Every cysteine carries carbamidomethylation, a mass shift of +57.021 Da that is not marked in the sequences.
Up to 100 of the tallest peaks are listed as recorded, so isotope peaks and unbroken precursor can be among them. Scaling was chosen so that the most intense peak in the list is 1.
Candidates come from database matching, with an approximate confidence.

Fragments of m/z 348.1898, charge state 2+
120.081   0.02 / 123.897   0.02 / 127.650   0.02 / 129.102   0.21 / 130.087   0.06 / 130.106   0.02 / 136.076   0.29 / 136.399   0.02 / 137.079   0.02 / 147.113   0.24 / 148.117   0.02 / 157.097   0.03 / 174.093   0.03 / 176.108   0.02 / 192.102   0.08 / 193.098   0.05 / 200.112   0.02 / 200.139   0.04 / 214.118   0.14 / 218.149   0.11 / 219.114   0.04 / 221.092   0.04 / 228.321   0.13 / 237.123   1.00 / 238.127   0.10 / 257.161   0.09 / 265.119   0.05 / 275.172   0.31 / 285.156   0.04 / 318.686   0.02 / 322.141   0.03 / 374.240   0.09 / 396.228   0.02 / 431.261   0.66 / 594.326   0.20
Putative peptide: TYGVGAK
Probability: 0.99
Elemental formula: C31H50N8O10 | Theoretical neutral mass: 694.3650 Da | Precursor mass error: +0.1 ppm | Measured neutral mass: 694.365 Da | Cleavage: one end was not made by the enzyme | Residues the ladder does not order: none
Annotation:
- 147.113: y1
- 218.149: y2
- 275.172: y3
- 374.240: y4
- 431.261: y5
- 594.326: y6
- 265.119: b2
- 322.141: b3
- 129.102: y1-H2O
- 130.087: y1-NH3
- 200.139: y2-H2O
- 257.161: y3-H2O
- 237.123: a2
- 157.097: internal GV
- 193.098: internal YG-CO
- 214.118: internal GVG
- 221.092: internal YG
- 285.156: internal GVGA
- 136.076: imm(Y)
- 130.106: y1-H2O M+1
- 137.079: imm(Y) M+1
- 148.117: y1 M+1
- 238.127: a2 M+1

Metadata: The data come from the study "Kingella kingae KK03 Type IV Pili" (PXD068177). Sample organism: Kingella kingae PYKK081. Sample details: strain: KK03; genotype: wild type; material: purified type IV pili; medium: chocolate agar. Proteolysis: trypsin. Data acquired on Orbitrap Exploris 480.